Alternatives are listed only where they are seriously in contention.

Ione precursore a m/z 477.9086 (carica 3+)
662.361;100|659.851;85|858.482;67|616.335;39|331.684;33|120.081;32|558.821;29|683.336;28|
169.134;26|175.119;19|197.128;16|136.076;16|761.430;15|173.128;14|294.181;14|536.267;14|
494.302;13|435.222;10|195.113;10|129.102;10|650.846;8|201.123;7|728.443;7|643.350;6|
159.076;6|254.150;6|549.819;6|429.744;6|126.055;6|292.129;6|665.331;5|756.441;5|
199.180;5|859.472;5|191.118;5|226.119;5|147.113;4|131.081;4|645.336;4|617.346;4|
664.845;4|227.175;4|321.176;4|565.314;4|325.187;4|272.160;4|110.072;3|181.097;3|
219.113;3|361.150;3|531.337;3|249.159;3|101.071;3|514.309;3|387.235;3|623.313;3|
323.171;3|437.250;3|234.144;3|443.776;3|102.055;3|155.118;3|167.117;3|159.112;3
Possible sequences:
  ASIYQSVFTNSSK, 99%
Formula: C63H98N16O22
Monoisotopic mass: 1430.7042 Da
Precursor error: -0.1 ppm
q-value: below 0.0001
Neutral mass: 1430.704 Da
Residues the ladder does not order: A1-S2, Q5-V7, T9-N10
Ion assignments: 101.071 (imm. Q); 120.081 (imm. F); 129.102 (y1-H2O+); 131.081 (a2+); 136.076 (imm. Y); 147.113 (y1+); 159.076 (b2+); 234.144 (y2+); 254.150 (b3-H2O+); 272.160 (b3+); 321.176 (y3+); 435.222 (b4+); 536.267 (y5+); 683.336 (y6+)

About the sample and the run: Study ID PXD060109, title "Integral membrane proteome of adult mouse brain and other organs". The sample was sourced from Mus musculus. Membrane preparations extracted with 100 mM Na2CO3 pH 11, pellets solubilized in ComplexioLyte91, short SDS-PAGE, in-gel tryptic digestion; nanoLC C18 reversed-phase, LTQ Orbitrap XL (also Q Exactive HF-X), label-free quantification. Enzyme used for proteolysis: trypsin.